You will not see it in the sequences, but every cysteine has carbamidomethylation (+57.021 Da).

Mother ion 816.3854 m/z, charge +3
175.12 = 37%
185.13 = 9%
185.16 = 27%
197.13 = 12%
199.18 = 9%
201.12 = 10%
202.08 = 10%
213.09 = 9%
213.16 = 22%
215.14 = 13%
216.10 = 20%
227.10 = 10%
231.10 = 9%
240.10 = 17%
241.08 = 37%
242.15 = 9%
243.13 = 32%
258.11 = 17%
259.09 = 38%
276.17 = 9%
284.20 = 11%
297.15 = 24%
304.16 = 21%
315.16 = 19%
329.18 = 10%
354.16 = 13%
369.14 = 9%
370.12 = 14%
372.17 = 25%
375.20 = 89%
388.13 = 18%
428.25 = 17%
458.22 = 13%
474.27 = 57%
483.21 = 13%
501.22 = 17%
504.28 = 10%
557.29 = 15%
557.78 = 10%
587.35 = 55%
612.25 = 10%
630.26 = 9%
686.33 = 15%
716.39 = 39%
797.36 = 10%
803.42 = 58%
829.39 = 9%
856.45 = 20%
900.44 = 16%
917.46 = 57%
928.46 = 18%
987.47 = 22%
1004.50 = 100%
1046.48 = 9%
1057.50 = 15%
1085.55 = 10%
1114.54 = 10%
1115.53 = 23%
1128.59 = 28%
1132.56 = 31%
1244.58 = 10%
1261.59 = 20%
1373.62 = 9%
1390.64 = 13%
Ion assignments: 175.12 -> y1 +R; 304.16 -> y2 +E; 375.20 -> y3 +A; 474.27 -> y4 +V; 587.35 -> y5 +L; 716.39 -> y6 +E; 803.42 -> y7 +S; 917.46 -> y8 +N; 1004.50 -> y9 +S; 1132.56 -> y10 +Q; 1261.59 -> y11 +E; 1390.64 -> y12 +E; 315.16 -> b3 +VSQ; 428.25 -> b4 +L; 557.29 -> b5 +E; 686.33 -> b6 +E; 928.46 -> b8 +EL; 1057.50 -> b9 +E; 900.44 -> y8-NH3; 987.47 -> y9-NH3; 1114.54 -> y10-H2O; 1115.53 -> y10-NH3; 557.78 -> y10-H2O^2; 1244.58 -> y11-NH3; 297.15 -> b3-H2O; 797.36 -> b7-H2O; 185.16 -> internal-LV-CO; 202.08 -> internal-SN; 213.16 -> internal-LV; 215.14 -> internal-LE-CO; 216.10 -> internal-SQ; 231.10 -> internal-EE-CO; 240.10 -> internal-EQ-H2O; 241.08 -> internal-EE-H2O; 242.15 -> internal-QL; 243.13 -> internal-LE; 258.11 -> internal-EQ; 259.09 -> internal-EE; 284.20 -> internal-LVA; 329.18 -> internal-SQL; 354.16 -> internal-LEE-H2O; 370.12 -> internal-EEE-H2O; 372.17 -> internal-LEE; 388.13 -> internal-EEE; 458.22 -> internal-SQLE; 501.22 -> internal-LEEE
Peptide: VSQLEEELEEEQSNSELVAER (0.99)
Calculated mass: 2446.1347 Da
Explained intensity: 85%
Bond coverage: 17 of 20
Observed mass: 2446.134 Da
Residues the ladder does not order: V1-Q3, E7-L8

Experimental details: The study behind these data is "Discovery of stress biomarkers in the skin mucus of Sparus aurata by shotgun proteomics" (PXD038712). The origin of the sample is Sparus aurata. Conditions of this sample: material: skin mucus; treatment: hypoxia. The protein sample was treated with trypsin for digestion. What were the spectra measured on? Q Exactive.